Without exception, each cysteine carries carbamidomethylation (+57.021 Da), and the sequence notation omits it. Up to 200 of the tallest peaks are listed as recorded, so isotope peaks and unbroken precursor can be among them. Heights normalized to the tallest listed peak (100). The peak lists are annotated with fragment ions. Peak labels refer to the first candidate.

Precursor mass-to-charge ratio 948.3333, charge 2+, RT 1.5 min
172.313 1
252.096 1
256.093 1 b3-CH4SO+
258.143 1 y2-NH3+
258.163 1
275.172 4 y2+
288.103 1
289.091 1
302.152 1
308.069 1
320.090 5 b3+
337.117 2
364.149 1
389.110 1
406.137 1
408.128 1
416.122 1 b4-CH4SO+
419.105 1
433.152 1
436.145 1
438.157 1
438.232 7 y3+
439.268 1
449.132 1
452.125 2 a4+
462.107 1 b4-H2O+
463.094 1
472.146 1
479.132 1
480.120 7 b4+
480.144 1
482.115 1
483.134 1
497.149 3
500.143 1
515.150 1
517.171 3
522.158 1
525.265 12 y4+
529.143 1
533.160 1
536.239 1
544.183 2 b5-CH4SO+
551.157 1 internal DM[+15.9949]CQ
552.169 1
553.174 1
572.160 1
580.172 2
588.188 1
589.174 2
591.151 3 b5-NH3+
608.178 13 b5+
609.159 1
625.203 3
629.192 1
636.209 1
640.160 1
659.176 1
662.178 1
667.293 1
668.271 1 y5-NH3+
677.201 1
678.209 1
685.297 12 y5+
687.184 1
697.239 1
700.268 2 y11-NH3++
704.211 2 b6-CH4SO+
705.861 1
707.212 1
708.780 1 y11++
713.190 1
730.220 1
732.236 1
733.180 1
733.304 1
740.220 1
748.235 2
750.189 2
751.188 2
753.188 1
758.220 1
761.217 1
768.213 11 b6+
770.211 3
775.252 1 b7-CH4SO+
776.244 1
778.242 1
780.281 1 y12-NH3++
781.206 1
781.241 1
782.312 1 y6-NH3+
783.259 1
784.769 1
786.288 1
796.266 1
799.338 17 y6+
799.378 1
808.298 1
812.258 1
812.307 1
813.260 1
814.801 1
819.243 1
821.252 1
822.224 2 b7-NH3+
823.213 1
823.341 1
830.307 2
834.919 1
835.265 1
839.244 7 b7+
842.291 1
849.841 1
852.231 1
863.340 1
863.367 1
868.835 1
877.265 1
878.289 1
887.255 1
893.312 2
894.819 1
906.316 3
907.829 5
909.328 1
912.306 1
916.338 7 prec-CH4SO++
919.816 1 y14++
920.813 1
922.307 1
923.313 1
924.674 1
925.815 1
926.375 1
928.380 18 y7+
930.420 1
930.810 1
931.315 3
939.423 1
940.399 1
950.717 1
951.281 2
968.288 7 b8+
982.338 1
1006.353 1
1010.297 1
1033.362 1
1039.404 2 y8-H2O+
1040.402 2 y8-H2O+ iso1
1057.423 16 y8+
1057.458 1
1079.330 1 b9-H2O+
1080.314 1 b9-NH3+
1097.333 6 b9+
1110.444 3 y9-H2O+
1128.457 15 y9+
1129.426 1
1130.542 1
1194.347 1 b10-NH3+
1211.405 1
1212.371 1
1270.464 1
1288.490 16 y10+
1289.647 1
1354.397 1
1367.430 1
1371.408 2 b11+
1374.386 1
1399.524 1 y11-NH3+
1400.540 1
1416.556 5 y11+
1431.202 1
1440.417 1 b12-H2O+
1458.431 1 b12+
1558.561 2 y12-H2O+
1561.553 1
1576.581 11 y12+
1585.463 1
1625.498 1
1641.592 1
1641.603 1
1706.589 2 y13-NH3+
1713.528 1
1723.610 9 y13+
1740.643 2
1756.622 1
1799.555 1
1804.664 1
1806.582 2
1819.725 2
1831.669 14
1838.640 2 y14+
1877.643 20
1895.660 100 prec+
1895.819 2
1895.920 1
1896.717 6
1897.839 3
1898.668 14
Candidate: GDM[+15.9949]CQCAEENCSYQK [confident, 99%]
Molecular formula: C71H110N22O31S4
Theoretical neutral mass: 1894.6590 Da
Intensity explained: 64%
Cleavages seen: 13 of 14
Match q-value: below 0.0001

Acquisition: Proteolysis: trypsin. Source instrument: timsTOF Pro.